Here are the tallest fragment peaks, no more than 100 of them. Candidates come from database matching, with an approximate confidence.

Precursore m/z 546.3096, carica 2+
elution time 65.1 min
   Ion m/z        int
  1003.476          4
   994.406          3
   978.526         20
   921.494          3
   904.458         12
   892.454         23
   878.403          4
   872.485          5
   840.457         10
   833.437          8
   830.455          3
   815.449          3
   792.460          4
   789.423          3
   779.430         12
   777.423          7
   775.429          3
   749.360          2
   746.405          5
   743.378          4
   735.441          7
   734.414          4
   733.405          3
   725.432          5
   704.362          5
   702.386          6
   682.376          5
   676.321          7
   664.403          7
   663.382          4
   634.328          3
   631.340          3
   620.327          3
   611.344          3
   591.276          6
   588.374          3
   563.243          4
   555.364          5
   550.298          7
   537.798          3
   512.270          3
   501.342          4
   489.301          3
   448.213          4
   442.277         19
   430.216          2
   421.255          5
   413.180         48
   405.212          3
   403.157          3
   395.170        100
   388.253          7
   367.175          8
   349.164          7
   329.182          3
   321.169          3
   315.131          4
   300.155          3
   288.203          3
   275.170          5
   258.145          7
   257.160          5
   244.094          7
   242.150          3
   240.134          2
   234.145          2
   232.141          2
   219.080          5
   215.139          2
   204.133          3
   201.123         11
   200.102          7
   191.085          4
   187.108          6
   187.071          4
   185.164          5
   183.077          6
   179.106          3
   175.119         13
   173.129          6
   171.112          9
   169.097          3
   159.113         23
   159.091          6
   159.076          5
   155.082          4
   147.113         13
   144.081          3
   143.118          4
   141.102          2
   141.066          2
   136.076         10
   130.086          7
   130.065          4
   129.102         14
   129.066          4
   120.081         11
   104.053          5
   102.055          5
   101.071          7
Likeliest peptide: IGEQYLIQK
Match confidence: 50%
Other candidates: IGEQYLLQK (prob. 50%)
Measured neutral mass: 1090.605 Da
Marked peaks (best match):
| m/z | ion |
|---|---|
| 147.113 | y1 |
| 275.170 | y2 |
| 388.253 | y3 |
| 501.342 | y4 |
| 664.403 | y5 |
| 792.460 | y6 |
| 921.494 | y7 |
| 978.526 | y8 |
| 171.112 | b2 |
| 300.155 | b3 |
| 591.276 | b5 |
| 704.362 | b6 |
| 129.102 | y1-H2O |
| 130.086 | y1-NH3 |
| 257.160 | y2-H2O |
| 258.145 | y2-NH3 |
| 775.429 | y6-NH3 |
| 143.118 | a2 |
| 537.798 | precursor-NH3++ |
| 101.071 | imm Q |
| 102.055 | imm E |
| 136.076 | imm Y |

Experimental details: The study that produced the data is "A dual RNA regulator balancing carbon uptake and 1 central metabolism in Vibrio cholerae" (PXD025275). The sample originates from Vibrio cholerae O1 biovar El Tor str. N16961. Recorded for this sample: material: cell lysate immunoprecipitate; genotype: wild type with empty vector control; treatment: anti-FLAG pull-down; medium: LB; time: mid-log phase. Digested with trypsin. Instrument: Q Exactive Plus (fragmentation by HCD).